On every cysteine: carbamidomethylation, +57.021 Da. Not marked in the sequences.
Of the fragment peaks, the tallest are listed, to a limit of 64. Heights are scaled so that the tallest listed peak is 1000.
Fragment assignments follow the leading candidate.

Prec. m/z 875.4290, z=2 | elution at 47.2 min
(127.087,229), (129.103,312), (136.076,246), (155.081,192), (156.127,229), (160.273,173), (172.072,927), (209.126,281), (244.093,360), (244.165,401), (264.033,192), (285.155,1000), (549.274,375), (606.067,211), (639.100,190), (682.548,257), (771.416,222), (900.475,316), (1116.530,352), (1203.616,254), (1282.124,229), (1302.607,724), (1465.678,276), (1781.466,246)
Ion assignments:
y2+: 244.165
y7+: 900.475
y9+: 1116.530
y10+: 1302.607
y11+: 1465.678
b2+: 172.072
b3+: 285.155
y1-H2O+: 129.103
immonium Y: 136.076
Sequence: GNLYWTDWNREAPK
Confidence: 0.90
PTMs: none
Intensity explained: 56%
Bond coverage: 6 of 13
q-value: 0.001
Species: Homo sapiens
Measured neutral mass: 1748.843 Da
Order taken from the database: G1-N2, T6-D7, W8-A12, P13-K14

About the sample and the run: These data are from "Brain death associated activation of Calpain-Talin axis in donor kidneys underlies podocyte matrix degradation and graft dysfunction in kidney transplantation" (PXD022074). Sample source (organism): Homo sapiens. The sample: run type: fraction series; material: kidney cortex biopsy, pooled; fraction: gel slice 06. Protease: trypsin. The data come from Q Exactive HF.